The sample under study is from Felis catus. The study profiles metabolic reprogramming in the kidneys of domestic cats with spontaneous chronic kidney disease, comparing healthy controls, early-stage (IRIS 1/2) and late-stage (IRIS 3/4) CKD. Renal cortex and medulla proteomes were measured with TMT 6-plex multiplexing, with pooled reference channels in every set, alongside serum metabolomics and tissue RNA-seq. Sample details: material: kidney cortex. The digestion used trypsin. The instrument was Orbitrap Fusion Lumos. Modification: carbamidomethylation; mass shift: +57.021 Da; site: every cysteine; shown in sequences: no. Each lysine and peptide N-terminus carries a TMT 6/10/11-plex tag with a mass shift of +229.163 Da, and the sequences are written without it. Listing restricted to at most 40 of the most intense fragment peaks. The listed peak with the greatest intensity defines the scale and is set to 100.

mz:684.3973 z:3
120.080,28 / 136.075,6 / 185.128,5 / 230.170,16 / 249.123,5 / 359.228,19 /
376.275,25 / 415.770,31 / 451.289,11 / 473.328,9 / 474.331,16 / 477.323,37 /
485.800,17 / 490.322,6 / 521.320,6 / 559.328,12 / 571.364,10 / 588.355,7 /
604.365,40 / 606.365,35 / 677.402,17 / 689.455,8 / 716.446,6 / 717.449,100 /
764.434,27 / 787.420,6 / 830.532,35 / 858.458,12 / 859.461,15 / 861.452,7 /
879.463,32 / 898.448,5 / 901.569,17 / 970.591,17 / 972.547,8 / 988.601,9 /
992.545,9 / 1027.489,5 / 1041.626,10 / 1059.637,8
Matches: {"FINLLASALDSAETK": "very high"}
PTMs: only the fixed ones | Elemental formula: C87[13C]8H157N19[15N]2O28 | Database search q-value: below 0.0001 | From protein: Kynureninase (KYNU, A0ABI7Z8M7) | Position in protein: 454-468 | Taxon: Felis catus | Measured neutral mass: 2050.170 Da | Order not fixed by the main ion series: F1-I2
Interpreted peaks: 120.080 is imm. F, 185.128 is internal-LA, 230.170 is tag ion, 376.275 is y1, 477.323 is y2, 490.322 is b2, 588.355 is y3-H2O, 604.365 is b3, 606.365 is y3, 677.402 is y4, 689.455 is a4, 717.449 is b4, 764.434 is y5, 830.532 is b5, 861.452 is y6-H2O, 879.463 is y6, 901.569 is b6, 970.591 is b7-H2O, 988.601 is b7, 992.545 is y7, 1041.626 is b8-H2O, 1059.637 is b8